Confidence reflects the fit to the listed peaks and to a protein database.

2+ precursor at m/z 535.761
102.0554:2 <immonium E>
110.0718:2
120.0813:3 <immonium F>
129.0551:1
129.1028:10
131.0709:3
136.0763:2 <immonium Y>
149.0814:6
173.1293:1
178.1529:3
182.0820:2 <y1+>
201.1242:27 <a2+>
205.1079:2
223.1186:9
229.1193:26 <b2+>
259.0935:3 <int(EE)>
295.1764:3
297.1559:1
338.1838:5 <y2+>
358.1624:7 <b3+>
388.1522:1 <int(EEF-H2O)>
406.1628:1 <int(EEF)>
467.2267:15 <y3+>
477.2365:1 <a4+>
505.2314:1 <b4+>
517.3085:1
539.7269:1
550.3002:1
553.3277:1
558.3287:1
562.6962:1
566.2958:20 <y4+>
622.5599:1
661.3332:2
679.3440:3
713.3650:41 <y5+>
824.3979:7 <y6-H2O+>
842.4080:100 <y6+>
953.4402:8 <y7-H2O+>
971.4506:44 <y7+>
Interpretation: VEEFVERY
Certainty: very high
Other candidates: none close
Share of listed intensity explained: 85%
Bonds covered: 7 of 7
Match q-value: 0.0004
Precursor neutral mass: 1069.507 Da
Residues the ladder does not order: none

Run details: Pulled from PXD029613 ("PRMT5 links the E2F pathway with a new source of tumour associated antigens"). Sample species: Homo sapiens. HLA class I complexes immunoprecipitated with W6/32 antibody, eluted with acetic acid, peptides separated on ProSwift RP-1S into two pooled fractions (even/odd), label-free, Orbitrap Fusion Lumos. Sample details: strain: HCT116; material: colon cancer cells. Measurement was carried out with no protease digestion. Which instrument? Orbitrap Fusion Lumos.